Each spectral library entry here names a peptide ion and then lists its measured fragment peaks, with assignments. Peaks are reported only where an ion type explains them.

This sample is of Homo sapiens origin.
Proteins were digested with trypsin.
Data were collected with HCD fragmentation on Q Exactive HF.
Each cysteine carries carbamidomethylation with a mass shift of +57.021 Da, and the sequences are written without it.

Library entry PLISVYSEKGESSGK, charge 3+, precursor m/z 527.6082
* 129.102; 100.0 = y1-H2O
* 183.149; 59.7 = a2
* 136.075; 43.9 = imm(Y)
* 211.144; 39.5 = b2
* 147.113; 23.9 = y1
* 629.301; 15.3 = y12²⁺
* 685.843; 14.8 = y13²⁺
* 130.086; 13.7 = y1-NH3
* 102.055; 12.3 = imm(E)
* 564.260; 11.5 = y6
* 536.245; 9.4 = y10²⁺
* 908.431; 9.1 = y9
* 187.107; 8.8 = y2-NH3
* 1071.495; 8.7 = y10
* 204.134; 7.1 = y2
* 742.388; 6.8 = y14²⁺
Est. probability: 0.99

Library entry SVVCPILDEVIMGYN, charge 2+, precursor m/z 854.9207
* 136.076; 100.0 = imm(Y)
* 133.061; 68.8 = y1
* 296.124; 28.1 = y2
* 187.109; 19.7 = b2
* 104.053; 15.3 = imm(M)
* 484.187; 14.4 = y4
* 286.176; 12.8 = b3
* 439.257; 12.3 = int(PILD)
* 352.131; 11.7 = int(MGY)
* 667.365; 11.5 = int(PILDEV)
* 1013.497; 11.3 = b9
* 159.113; 11.1 = a2
* 371.173; 10.2 = int(CPI)
* 353.143; 10.0 = y3
* 1112.562; 9.5 = b10
Est. probability: 0.99

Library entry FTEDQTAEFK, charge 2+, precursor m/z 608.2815
* 129.102; 100.0 = y1-H2O
* 120.081; 93.8 = imm(F)
* 147.113; 54.8 = y1
* 221.128; 36.9 = a2
* 967.438; 23.3 = y8
* 130.086; 22.7 = y1-NH3
* 294.180; 19.3 = y2
* 249.123; 16.8 = b2
* 838.394; 16.8 = y7
* 101.071; 11.5 = imm(Q)
* 1068.484; 10.7 = y9
* 231.113; 9.8 = b2-H2O
* 102.055; 9.2 = imm(E)
Est. probability: 0.99

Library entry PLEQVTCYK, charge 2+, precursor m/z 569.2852
* 183.149; 100.0 = a2
* 927.425; 53.4 = y7
* 211.144; 44.5 = b2
* 571.254; 26.6 = y4
* 147.112; 23.5 = y1
* 129.102; 20.6 = y1-H2O
* 136.075; 20.4 = imm(Y)
* 1040.502; 17.6 = y8
* 798.383; 16.8 = y6
* 670.319; 16.1 = y5
* 340.187; 14.7 = b3
* 130.086; 14.2 = y1-NH3
* 781.360; 11.1 = y6-NH3
* 310.176; 11.0 = y2
* 468.242; 10.7 = b4
* 470.204; 9.0 = y3
* 133.043; 8.8 = imm(C(cam))
* 101.071; 8.8 = imm(Q)
* 909.400; 8.4 = y7-H2O
Est. probability: 0.99

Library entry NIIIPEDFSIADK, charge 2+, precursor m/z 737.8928
* 228.134; 100.0 = b2
* 200.139; 92.3 = a2
* 341.218; 72.0 = b3
* 1021.483; 55.0 = y9
* 120.081; 16.0 = imm(F)
* 1134.571; 13.9 = y10
* 511.241; 13.1 = y9²⁺
* 199.180; 12.2 = int(II-CO)
* 1247.652; 11.9 = y11
* 342.130; 11.3 = int(PED)
* 129.102; 8.4 = y1-H2O
* 533.294; 7.8 = y5
* 680.364; 7.8 = y6
* 183.113; 7.5 = int(SI-H2O)
* 147.114; 7.3 = y1
* 227.104; 7.3 = int(PE)
* 227.175; 7.0 = int(II)
* 795.392; 6.5 = y7
* 489.198; 6.5 = int(PEDF)
* 446.263; 5.9 = y4
* 576.230; 5.7 = int(PEDFS)
* 199.107; 4.5 = int(PE-CO)
* 201.123; 4.5 = int(SI)
* 333.178; 4.3 = y3
* 340.188; 4.1 = int(IPE)
Est. probability: 0.99